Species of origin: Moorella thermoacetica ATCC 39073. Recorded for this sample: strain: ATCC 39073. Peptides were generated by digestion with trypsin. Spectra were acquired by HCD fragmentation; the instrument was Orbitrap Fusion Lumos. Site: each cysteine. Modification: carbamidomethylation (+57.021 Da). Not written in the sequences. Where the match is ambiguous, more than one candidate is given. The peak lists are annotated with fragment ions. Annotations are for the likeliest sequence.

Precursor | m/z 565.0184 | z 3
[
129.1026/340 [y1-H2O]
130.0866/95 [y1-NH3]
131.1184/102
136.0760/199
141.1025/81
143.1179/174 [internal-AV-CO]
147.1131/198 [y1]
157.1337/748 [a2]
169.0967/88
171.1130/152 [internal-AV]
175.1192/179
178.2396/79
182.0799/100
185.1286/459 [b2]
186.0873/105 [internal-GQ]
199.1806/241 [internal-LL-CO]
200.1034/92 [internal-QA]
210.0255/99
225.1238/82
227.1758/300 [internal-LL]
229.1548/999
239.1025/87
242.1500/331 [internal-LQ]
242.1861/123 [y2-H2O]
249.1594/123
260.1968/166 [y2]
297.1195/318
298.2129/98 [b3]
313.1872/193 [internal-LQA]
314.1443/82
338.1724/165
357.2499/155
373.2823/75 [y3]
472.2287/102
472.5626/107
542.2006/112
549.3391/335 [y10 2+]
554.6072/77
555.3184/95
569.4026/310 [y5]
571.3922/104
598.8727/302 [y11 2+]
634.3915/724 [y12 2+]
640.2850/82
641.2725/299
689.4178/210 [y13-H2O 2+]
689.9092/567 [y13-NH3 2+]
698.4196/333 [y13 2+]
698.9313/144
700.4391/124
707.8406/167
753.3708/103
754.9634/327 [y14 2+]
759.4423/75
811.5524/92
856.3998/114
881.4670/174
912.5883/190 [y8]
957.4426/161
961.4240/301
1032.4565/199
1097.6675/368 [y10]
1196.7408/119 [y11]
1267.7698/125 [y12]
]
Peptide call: ALLQAVGQTNKPVLLK
Confidence: high
PTMs: none; Elemental formula: C77H137N21O21; Calculated mass: 1692.0298 Da; Precursor error: +2.1 ppm; Intensity explained: 58%; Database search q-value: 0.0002; Measured neutral mass: 1692.033 Da; Peptide ends: one end was not made by the enzyme